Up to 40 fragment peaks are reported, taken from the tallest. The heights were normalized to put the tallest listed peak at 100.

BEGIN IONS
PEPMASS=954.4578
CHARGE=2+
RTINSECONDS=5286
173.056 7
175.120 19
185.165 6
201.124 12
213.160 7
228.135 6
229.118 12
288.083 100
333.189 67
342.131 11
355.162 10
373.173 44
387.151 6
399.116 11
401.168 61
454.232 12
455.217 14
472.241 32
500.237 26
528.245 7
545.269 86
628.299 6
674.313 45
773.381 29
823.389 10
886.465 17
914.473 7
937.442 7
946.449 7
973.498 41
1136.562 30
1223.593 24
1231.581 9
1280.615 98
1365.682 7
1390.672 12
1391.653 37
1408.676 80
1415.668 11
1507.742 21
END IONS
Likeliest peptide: N[Deamidated]GDLVQGSYSLVEPDGTR
Conf.: 95%
Runners-up: none in contention
Mods: deamidation on N1; Molecular formula: C80H126N22O32; Precursor mass error: +5.3 ppm; Backbone bonds with an ion: 14 of 17; Order taken from the database: N1-G2, P14-D15, G16-T17
What each peak is: 288.083 = b(3), 1280.615 = y(12), 545.269 = y(5), 1408.676 = y(13), 333.189 = y(3), 401.168 = b(4), 674.313 = y(6), 373.173 = a(4), 973.498 = y(9), 1391.653 = y(13)-NH3, 472.241 = a(5), 1136.562 = y(10), 773.381 = y(7), 500.237 = b(5), 1223.593 = y(11), 1507.742 = y(14), 175.120 = y(1), 886.465 = y(8), 1390.672 = y(13)-H2O, 201.124 = internal SL, 229.118 = internal DL, 342.131 = internal EPD, 173.056 = b(2), 528.245 = y(5)-NH3, 213.160 = internal LV, 185.165 = internal LV-CO, 628.299 = b(6), 228.135 = internal VQ

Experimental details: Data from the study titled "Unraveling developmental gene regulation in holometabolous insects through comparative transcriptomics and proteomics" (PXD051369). The analysed material came from Bombyx mori. Protein digestion was performed with trypsin. Spectra were recorded on Orbitrap Exploris 480 using HCD fragmentation.